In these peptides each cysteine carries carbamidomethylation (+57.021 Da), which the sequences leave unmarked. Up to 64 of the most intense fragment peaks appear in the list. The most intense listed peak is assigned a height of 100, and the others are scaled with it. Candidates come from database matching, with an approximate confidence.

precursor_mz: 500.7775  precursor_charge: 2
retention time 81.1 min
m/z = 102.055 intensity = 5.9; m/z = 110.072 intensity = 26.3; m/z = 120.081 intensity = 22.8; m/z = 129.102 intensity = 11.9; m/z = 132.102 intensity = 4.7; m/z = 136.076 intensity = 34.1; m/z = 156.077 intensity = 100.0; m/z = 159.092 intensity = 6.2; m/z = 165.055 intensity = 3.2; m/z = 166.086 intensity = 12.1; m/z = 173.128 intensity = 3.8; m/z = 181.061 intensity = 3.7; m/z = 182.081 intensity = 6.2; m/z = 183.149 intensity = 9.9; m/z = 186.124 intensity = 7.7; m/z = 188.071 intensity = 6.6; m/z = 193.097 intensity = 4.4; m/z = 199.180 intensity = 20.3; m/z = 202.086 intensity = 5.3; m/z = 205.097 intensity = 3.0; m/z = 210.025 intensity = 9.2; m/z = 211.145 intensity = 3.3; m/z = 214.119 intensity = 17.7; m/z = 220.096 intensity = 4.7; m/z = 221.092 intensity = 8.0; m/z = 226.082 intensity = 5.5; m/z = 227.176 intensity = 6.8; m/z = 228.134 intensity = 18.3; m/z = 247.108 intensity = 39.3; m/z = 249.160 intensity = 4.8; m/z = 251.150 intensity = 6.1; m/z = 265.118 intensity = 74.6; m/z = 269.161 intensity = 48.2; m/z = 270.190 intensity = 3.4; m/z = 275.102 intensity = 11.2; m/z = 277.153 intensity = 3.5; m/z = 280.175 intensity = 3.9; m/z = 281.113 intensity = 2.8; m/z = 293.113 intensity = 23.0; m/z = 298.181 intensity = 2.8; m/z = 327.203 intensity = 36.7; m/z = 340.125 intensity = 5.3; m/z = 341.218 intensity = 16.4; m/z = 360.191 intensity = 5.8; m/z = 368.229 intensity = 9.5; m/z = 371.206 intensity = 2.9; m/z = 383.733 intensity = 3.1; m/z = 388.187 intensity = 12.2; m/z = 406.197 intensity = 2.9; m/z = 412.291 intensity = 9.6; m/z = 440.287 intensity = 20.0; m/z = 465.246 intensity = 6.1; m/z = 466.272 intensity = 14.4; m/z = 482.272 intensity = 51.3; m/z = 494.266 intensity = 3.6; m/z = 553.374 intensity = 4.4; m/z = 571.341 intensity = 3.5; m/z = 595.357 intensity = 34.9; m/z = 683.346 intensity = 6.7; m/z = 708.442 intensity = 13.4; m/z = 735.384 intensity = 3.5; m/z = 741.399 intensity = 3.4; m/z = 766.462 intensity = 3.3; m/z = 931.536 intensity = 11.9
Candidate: EYLINVIH
Confidence: very high
Mods: none
Mass error: +1.5 ppm
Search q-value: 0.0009
Protein match: Myelin proteolipid protein (PLP1, P60201)
Protein positions: 59-66
Protein's organism: Homo sapiens
Cleavage: one end was not made by the enzyme
Annotated peaks:
a1 102.055
H immonium 110.072
Y immonium 136.076
y1 156.077
internal-NV-CO 186.124
internal-LI-CO 199.180
internal-NV 214.119
internal-LI 227.176
internal-IN 228.134
internal-YL-CO 249.160
y2-H2O 251.150
a2 265.118
y2 269.161
b2-H2O 275.102
internal-YL 277.153
b2 293.113
y5^2 298.181
internal-INV 327.203
internal-LIN 341.218
y3 368.229
b3-H2O 388.187
b3 406.197
internal-LINV 440.287
y4-NH3 465.246
y4 482.272
y5 595.357
y6 708.442

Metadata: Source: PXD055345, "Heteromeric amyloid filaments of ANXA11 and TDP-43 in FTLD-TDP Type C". In terms of species, the sample is from Homo sapiens. Sample conditions: material: prefrontal cortex, sarkosyl-insoluble filament extract; clinical group: FTLD-TDP type C; extract: sarkosyl-insoluble, chymotrypsin digest; fraction: 3. Digest: chymotrypsin. Precursors were fragmented using HCD; instrument: Q Exactive Plus.